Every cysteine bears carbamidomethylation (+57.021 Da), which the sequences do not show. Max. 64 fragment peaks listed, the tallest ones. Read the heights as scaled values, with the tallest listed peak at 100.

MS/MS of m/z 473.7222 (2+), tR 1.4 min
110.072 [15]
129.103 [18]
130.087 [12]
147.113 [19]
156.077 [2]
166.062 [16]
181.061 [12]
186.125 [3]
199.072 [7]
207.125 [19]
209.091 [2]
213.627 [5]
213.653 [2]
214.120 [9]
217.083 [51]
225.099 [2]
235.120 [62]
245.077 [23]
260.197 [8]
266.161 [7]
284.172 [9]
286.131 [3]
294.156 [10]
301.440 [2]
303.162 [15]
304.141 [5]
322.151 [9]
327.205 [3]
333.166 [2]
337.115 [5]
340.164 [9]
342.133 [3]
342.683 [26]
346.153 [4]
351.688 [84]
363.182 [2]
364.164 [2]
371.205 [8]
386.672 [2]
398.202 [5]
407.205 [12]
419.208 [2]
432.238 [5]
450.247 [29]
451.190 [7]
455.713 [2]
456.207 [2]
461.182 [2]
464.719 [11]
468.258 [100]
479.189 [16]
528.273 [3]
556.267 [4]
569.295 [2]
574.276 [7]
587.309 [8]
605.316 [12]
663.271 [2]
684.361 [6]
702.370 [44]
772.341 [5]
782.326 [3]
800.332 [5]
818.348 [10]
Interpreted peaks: 147.113 is y1 +K; 284.172 is y2 +H; 371.205 is y3 +S; 468.258 is y4 +P; 605.316 is y5 +H; 303.162 is y5^2+; 702.370 is y6 +P; 351.688 is y6^2+; 245.077 is b2 +DE; 342.133 is b3 +P; 479.189 is b4 +H; 663.271 is b6 +PS; 800.332 is b7 +H; 129.103 is y1-H2O; 130.087 is y1-NH3; 266.161 is y2-H2O; 450.247 is y4-H2O; 587.309 is y5-H2O; 294.156 is y5-H2O^2+; 684.361 is y6-H2O; 342.683 is y6-H2O^2+; 407.205 is y7-H2O^2+; 461.182 is b4-H2O; 782.326 is b7-H2O; 217.083 is a2; 772.341 is a7; 464.719 is precursor-H2O^2+; 207.125 is int(PH-CO); 225.099 is int(SH); 235.120 is int(PH); 304.141 is int(HPS-H2O); 322.151 is int(HPS); 346.153 is int(EPH-H2O); 364.164 is int(EPH); 419.208 is int(PHPS); 556.267 is int(PHPSH); 110.072 is Imm-H
Proposed peptide: DEPHPSHK
Reliability: 99%
Other possibilities: -
PTMs: none; Theoretical neutral mass: 945.4304 Da; Explained intensity: 83%; Cleavages seen: 6 of 7; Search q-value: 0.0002; Order not shown by the fragments: D1-E2

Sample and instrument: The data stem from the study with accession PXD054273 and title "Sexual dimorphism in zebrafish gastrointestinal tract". organism=Danio rerio. Digestion was done with trypsin. Fragmentation: HCD; instrument: Q Exactive HF.